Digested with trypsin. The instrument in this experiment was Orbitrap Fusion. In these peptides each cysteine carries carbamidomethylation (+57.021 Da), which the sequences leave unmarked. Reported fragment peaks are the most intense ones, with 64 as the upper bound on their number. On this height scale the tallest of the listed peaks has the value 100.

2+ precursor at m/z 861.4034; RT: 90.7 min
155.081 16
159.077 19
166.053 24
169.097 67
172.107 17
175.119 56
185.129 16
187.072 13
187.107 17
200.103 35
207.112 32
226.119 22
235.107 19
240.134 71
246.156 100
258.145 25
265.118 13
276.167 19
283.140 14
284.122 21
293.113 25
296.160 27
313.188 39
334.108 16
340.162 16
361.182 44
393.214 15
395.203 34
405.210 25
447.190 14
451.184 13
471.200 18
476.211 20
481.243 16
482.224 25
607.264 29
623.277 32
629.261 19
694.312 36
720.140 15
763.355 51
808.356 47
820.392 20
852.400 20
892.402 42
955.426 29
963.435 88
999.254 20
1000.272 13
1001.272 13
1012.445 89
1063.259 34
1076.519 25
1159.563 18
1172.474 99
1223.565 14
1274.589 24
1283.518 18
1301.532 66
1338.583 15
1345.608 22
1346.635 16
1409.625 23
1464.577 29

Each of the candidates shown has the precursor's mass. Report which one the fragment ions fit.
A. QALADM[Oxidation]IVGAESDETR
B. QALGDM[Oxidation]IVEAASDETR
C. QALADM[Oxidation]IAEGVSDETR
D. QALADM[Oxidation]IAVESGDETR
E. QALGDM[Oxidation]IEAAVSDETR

Choice C (QALADM[Oxidation]IAEGVSDETR).

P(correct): 0.99
Identified fragments: 172.107 a2 | 175.119 y1 | 200.103 b2 | 276.167 y2 | 296.160 b3-NH3 | 313.188 b3 | 334.108 internal-ADM[Oxidation] | 405.210 y3 | 447.190 internal-LADM[Oxidation] | 481.243 b5-H2O | 482.224 y9 2+ | 607.264 y5 | 629.261 b6-NH3 | 763.355 y7 | 852.400 precursor-H2O 2+ | 892.402 y8 | 963.435 y9 | 1076.519 y10 | 1159.563 y11-CH4SO | 1223.565 y11 | 1274.589 y12-CH4SO | 1338.583 y12 | 1409.625 y13
Further peaks fit a co-eluting peptide: VSAYECGFNAFDDAR (2+, m/z 861.36): 187.107 b2 | 246.156 y2 | 258.145 b3 | 361.182 y3 | 476.211 y4 | 623.277 y5 | 694.312 y6 | 808.356 y7 | 955.426 y8 | 1012.445 y9 | 1172.474 y10 | 1464.577 y12